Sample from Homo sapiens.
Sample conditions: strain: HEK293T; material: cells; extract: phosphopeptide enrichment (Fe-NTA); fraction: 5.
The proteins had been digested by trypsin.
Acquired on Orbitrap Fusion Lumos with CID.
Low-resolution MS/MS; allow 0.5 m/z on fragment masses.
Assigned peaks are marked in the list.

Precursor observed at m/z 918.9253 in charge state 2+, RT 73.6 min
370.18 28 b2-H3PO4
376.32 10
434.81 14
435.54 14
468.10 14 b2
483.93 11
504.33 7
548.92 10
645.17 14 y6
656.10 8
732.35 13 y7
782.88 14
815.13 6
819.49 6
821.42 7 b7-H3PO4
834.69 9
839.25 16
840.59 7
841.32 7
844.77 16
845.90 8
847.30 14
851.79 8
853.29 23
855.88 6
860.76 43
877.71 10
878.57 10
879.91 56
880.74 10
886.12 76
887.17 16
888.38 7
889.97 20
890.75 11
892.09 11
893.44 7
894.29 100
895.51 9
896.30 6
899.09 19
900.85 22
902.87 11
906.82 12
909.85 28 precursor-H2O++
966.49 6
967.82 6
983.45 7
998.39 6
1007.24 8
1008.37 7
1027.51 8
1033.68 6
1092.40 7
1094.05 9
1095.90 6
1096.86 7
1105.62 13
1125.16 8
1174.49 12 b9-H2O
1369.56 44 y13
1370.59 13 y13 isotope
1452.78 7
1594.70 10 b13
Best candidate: [TMT6plex]-AS[Phospho]PPSGLWSPAYASH [very likely]
Modifications: a TMT 6/10/11-plex tag on the N-terminus and phosphorylation on S2
Formula: C78[13C]4H119N19[15N]O26P
Precursor error: -4.7 ppm
Backbone bonds with an ion: 4 of 14
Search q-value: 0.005
Protein: Nuclear pore membrane glycoprotein 210 (NUP210, Q8TEM1)
Organism: Homo sapiens
Measured neutral mass: 1835.836 Da
Residues whose order the peaks leave open: A1-S2, P3-W8, P10-A13, S14-H15